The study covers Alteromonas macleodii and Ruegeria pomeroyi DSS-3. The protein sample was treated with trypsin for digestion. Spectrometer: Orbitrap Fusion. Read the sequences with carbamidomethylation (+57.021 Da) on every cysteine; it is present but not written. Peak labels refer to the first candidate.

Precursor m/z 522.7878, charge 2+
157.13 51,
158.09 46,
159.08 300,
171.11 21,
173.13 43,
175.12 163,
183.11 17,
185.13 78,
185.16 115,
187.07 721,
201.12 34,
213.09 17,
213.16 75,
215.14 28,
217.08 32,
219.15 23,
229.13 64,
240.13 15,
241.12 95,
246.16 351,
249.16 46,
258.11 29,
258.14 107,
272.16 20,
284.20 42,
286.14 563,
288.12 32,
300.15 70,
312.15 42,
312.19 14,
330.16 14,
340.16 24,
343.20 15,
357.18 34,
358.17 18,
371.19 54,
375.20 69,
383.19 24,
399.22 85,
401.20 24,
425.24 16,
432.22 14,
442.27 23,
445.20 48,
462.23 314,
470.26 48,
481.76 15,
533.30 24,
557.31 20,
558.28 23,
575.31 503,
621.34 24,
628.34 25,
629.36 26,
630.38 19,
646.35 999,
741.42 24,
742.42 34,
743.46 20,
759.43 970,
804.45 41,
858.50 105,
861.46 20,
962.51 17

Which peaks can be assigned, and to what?
157.13: internal-LA-CO; 158.09: y1-NH3+; 159.08: a2+; 171.11: internal-AV; 173.13: internal-LS-CO; 175.12: y1+; 183.11: internal-LS-H2O; 185.13: internal-LA; 185.16: internal-VL-CO; 187.07: b2+; 201.12: internal-LS; 213.16: internal-VL; 217.08: internal-SE; 229.13: y2-NH3+; 246.16: y2+; 258.14: a3+; 272.16: internal-ALS; 284.20: internal-AVL; 286.14: b3+; 288.12: internal-SEA; 312.15: internal-LSE-H2O; 330.16: internal-LSE; 358.17: y3-NH3+; 375.20: y3+; 399.22: b4+; 401.20: internal-ALSE; 442.27: a5+; 445.20: y4-NH3+; 462.23: y4+; 470.26: b5+; 557.31: y5-H2O+; 575.31: y5+; 628.34: y6-H2O+; 646.35: y6+; 741.42: y7-H2O+; 759.43: y7+; 858.50: y8+

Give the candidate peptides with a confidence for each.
{"DAVLALSEAR": 0.99}

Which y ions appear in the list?
y1, y2, y3, y4, y5, y6, y7 and y8.

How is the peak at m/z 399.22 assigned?
m/z 399.22 is labelled b4+, which refers to the first 4 residues (DAVL), charge 1+.

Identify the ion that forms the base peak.
m/z 646.35 represents y6+, namely the last 6 residues (ALSEAR), charge 1+.

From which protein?
HemY domain protein (SPO3851, Q5LLS0, Ruegeria pomeroyi), residues 234 to 243.